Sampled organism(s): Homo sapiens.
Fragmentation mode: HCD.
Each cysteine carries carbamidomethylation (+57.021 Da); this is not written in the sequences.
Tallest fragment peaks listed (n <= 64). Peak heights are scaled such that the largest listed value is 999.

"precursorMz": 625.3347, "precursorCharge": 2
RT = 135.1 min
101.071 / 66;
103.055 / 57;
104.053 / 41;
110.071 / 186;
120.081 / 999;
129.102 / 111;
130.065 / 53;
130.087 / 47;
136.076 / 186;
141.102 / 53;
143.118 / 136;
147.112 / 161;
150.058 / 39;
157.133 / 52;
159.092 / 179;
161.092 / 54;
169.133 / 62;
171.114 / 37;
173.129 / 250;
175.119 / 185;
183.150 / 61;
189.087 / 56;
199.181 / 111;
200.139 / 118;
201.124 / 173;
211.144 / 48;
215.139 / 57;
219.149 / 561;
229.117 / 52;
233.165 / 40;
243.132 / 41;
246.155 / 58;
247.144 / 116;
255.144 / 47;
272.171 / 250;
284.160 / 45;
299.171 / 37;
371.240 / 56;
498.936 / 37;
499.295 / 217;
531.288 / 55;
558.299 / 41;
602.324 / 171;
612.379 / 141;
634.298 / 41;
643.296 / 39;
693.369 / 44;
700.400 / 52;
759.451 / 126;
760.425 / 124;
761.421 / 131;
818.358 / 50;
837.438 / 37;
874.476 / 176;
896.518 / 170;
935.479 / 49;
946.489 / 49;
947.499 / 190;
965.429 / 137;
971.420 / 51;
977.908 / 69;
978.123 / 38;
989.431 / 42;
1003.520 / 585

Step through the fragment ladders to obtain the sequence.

The precursor at m/z 625.3347, charge 2+, has a neutral mass of 1248.655 Da.

y-ion series, C-terminus onward, starting at 19.018 (water plus a proton):
y1 175.119: +156.101 = R
y2 272.171: +97.052 = P
y3 371.240: +99.069 = V
y4 499.295: +128.055 = Q
y5 612.379: +113.084 = L/I
y6 759.451: +147.072 = F
y7 874.476: +115.025 = D
y8 1003.520: +129.044 = E
From the last y ion to the intact peptide (MH+): 246.14 = a gap, perhaps F + V

The steps fix [246.14]EDFLQVPR, where a mass stands for residues that they leave open. Each L may be isoleucine.

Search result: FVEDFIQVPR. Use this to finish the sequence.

The gap of 246.14 is FV, calculated 246.137.
Calculated mass 1248.650 Da; observed 1248.655 Da.

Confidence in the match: 0.99
Marked peaks:
101.071: Q immonium
120.081: F immonium
175.119: y1
201.124: int. VE-CO
219.149: a2
229.117: int. VE
247.144: b2
255.144: y2-NH3
272.171: y2
371.240: y3
499.295: y4
612.379: y5
759.451: y6
874.476: y7
1003.520: y8